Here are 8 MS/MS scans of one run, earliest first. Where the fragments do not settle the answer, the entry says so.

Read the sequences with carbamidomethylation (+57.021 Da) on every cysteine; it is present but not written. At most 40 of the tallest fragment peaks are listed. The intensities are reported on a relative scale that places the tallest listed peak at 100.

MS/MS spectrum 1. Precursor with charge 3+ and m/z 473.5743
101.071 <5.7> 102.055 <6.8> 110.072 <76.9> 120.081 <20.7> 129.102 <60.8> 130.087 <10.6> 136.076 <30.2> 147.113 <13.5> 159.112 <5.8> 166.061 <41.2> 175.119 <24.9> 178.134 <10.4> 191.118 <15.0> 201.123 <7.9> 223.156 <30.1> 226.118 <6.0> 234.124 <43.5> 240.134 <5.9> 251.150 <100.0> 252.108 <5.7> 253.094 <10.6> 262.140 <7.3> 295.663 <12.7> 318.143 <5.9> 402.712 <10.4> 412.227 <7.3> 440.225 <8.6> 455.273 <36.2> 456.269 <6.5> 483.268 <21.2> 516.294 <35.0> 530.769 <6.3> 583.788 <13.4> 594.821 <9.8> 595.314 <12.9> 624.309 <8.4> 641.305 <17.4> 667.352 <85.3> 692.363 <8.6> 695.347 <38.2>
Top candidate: KDWGALIMVDDR
How sure: 0.35
Next best: something else (prob. 0.65)
Measured neutral mass: 1417.701 Da
What each peak is:
175.119 → y1
226.118 → b2-H2O
318.143 → y5²⁺

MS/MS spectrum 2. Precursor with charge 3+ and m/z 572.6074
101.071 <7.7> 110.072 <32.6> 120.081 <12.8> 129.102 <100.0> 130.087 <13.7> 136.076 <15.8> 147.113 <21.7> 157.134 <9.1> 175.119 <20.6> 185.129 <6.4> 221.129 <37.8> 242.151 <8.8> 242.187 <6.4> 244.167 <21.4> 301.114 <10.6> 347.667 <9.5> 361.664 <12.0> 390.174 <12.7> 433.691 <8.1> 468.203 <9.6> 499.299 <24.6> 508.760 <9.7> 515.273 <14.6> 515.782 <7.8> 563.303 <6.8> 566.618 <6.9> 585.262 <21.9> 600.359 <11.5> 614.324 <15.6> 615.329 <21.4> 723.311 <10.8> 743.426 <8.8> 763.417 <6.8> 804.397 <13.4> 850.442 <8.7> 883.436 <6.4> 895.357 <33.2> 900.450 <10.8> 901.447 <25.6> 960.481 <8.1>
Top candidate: no confident match
Measured neutral mass: 1714.800 Da

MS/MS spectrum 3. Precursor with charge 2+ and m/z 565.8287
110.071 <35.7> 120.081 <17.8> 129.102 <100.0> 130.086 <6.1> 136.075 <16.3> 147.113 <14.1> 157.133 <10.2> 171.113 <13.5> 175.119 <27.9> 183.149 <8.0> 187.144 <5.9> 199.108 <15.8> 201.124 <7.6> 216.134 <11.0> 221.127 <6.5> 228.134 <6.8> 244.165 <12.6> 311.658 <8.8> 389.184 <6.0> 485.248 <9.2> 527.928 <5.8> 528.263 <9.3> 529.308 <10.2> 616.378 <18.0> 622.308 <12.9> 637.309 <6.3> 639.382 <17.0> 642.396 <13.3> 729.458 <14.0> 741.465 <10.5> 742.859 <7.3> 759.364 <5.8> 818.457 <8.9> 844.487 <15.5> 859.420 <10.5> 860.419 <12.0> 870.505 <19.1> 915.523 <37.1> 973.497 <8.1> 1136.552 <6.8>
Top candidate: SKADISAAIVR
How sure: 0.95
Next best: none
Error: -2.4 ppm
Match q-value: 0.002
Protein: Poly [ADP-ribose] polymerase (DPMN_086853, A0A9D4KS60)
Measured neutral mass: 1129.643 Da
What each peak is:
175.119 → y1
199.108 → b2-NH3
216.134 → b2
616.378 → y6
729.458 → y7
844.487 → y8
915.523 → y9
Apparently also in the isolation window: MKEVLGVTPR, charge 2, m/z 565.32; its peaks: b3 389.184, y5 529.308, y6 642.396, y7 741.465, y8 870.505

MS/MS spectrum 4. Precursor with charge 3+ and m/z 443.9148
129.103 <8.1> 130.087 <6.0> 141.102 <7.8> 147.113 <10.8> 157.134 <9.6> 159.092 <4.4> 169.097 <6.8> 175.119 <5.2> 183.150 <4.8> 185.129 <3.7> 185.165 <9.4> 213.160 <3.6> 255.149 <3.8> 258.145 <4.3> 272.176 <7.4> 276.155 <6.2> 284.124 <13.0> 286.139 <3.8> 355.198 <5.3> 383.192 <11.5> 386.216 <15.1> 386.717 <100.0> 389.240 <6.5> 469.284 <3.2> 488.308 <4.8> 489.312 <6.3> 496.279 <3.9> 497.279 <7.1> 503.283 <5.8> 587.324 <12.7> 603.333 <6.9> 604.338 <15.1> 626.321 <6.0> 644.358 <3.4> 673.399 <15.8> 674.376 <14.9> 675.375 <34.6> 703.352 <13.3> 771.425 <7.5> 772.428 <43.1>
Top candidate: not identified
Measured neutral mass: 1328.723 Da

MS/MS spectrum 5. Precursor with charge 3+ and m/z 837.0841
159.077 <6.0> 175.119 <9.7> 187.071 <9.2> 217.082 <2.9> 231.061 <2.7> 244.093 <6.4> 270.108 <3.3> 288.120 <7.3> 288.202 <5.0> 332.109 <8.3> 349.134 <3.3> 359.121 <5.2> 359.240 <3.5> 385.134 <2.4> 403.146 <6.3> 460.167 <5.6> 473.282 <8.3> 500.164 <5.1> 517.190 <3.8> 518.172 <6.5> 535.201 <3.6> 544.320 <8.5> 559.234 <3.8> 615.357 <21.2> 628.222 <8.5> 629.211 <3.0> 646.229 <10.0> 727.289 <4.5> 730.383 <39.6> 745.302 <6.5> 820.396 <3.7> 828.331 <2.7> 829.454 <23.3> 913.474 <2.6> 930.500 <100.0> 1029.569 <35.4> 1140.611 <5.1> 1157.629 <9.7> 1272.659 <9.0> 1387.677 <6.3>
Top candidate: unassigned
Measured neutral mass: 2508.230 Da
Several fragments fit a peptide of similar m/z: DATDDQVTVDAANAIR, charge 2, m/z 837.90; its peaks: y1 175.119, b2 187.071, b3 288.120, y2 288.202, y3 359.240, b4 403.146, y4 473.282, b5 518.172, y5 544.320, y6 615.357, b6 646.229, y7 730.383, b7 745.302, y8 829.454, y9 930.500, y10 1029.569, y11 1157.629, y12 1272.659, y13 1387.677

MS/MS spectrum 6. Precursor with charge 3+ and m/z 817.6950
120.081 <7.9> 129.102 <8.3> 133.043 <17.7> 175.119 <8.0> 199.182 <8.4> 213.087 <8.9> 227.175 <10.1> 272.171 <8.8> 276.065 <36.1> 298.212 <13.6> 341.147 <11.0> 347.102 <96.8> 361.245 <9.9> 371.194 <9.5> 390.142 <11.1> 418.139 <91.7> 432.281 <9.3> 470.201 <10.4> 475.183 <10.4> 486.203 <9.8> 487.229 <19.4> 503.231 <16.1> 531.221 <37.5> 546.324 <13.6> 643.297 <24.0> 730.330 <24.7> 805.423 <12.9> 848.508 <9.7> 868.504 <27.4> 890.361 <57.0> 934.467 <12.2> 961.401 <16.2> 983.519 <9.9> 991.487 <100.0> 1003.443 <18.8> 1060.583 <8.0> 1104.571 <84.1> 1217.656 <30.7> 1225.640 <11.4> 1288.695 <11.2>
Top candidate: unassigned
Measured neutral mass: 2450.063 Da

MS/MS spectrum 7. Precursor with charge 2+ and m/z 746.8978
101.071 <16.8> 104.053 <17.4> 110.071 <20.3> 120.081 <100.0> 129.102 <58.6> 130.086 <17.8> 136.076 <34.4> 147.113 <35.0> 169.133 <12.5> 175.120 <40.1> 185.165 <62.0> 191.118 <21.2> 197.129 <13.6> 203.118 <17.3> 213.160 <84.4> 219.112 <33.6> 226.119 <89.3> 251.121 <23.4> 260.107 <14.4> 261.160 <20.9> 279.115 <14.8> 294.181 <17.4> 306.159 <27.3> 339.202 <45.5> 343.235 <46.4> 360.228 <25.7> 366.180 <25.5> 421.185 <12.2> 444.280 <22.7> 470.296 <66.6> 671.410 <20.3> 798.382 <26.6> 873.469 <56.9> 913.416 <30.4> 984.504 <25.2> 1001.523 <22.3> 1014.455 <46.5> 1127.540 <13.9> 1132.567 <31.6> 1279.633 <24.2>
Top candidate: no confident match
Measured neutral mass: 1491.781 Da

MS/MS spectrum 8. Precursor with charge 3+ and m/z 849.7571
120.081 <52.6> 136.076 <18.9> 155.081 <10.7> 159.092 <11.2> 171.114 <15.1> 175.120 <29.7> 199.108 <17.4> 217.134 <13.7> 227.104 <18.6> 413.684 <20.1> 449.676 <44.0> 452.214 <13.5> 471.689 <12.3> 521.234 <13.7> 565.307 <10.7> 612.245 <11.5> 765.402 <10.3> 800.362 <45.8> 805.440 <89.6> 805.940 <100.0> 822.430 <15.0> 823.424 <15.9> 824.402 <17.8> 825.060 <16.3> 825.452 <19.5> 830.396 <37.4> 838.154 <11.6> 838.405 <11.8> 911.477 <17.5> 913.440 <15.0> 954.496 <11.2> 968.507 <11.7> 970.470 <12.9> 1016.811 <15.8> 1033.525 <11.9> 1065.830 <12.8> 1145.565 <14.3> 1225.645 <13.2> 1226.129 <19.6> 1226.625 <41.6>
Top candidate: unidentified
Measured neutral mass: 2546.249 Da

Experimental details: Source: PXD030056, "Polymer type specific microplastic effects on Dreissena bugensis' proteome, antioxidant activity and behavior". This sample is of Dreissena rostriformis bugensis origin. The sample: material: digestive gland. Digestion enzyme: trypsin. Spectra from Q Exactive HF-X.